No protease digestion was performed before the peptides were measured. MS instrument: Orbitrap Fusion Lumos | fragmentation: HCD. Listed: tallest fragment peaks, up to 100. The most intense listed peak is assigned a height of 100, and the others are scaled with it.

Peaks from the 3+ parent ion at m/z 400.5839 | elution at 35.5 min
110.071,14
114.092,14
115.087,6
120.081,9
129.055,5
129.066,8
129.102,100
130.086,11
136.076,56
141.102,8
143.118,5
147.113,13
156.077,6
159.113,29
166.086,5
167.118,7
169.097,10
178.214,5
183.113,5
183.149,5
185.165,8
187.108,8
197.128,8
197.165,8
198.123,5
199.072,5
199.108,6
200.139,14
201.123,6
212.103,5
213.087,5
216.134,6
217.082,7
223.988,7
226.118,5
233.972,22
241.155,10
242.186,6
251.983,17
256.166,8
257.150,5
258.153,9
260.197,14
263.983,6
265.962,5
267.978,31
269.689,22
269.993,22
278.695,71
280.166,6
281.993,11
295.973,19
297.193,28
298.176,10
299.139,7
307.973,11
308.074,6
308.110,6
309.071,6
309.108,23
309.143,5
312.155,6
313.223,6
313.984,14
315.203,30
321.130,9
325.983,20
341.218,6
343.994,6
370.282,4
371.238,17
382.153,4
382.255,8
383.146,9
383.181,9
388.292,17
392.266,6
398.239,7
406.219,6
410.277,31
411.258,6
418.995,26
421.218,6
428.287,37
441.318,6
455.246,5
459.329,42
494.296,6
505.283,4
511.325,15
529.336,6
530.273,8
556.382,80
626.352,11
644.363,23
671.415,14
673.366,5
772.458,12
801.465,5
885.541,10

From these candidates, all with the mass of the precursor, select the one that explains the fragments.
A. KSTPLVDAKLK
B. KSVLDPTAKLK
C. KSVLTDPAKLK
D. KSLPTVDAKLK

C, i.e. KSVLTDPAKLK.

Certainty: 99%
Explained peaks: 129.102 y1-H2O, 130.086 y1-NH3, 147.113 y1, 198.123 b2-H2O, 199.108 b2-NH3, 216.134 b2, 242.186 y2-H2O, 256.166 b5-H2O++, 260.197 y2, 278.695 y5++, 297.193 b3-H2O, 298.176 b3-NH3, 313.223 int. AKL, 315.203 b3, 370.282 y3-H2O, 388.292 y3, 410.277 b4-H2O, 411.258 b4-NH3, 428.287 b4, 441.318 y4-H2O, 459.329 y4, 511.325 b5-H2O, 529.336 b5, 556.382 y5, 626.352 b6-H2O, 644.363 b6, 671.415 y6, 772.458 y7, 885.541 y8